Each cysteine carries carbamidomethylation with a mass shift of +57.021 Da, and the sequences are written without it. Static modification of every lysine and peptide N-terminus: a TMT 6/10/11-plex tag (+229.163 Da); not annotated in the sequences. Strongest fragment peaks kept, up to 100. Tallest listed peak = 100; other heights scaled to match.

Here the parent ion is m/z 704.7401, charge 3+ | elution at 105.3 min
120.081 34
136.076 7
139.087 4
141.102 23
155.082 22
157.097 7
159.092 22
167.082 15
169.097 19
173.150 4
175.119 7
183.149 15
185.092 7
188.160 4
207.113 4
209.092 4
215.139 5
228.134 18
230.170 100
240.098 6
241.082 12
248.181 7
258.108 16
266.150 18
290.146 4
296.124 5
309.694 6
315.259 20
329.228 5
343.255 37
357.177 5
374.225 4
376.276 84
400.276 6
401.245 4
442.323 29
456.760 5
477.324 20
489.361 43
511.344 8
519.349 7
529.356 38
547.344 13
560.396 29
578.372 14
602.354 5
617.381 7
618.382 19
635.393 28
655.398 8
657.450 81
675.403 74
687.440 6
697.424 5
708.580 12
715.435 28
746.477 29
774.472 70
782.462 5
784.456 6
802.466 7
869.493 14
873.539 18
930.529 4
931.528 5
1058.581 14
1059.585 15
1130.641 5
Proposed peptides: {"LGFAGVVQEISFGTTK": "confident"}
Modifications: only the fixed ones; Formula: C92[13C]8H160N20[15N]2O27; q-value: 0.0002; Taxon: Mus musculus; Precursor neutral mass: 2111.198 Da
Explained peaks: immonium F (120.081); int AGV (228.134); tag ion (230.170); a(1) (315.259); b(1) (343.255); int VQE (357.177); y(1) (376.276); b(2) (400.276); y(2) (477.324); a(3) (519.349); b(3) (547.344); y(3) (578.372); y(4)-H2O (617.381); b(4) (618.382); y(4) (635.393); b(5) (675.403); a(6) (746.477); b(6) (774.472); y(5) (782.462); y(6) (869.493); b(7) (873.539); b(9) (1130.641)

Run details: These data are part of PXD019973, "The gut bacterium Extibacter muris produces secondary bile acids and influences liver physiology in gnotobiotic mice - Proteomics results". The sample was sourced from Mus musculus. Mice were colonized from birth with the minimal microbiota Oligo-MM with or without Extibacter muris and fed a low-fat or high-fat diet for eight weeks. Liver proteomes were measured by TMT-labelled untargeted proteomics to assess the effect of E. muris colonization. Recorded for this sample: material: liver. Digest: trypsin. MS/MS acquired on Q Exactive HF.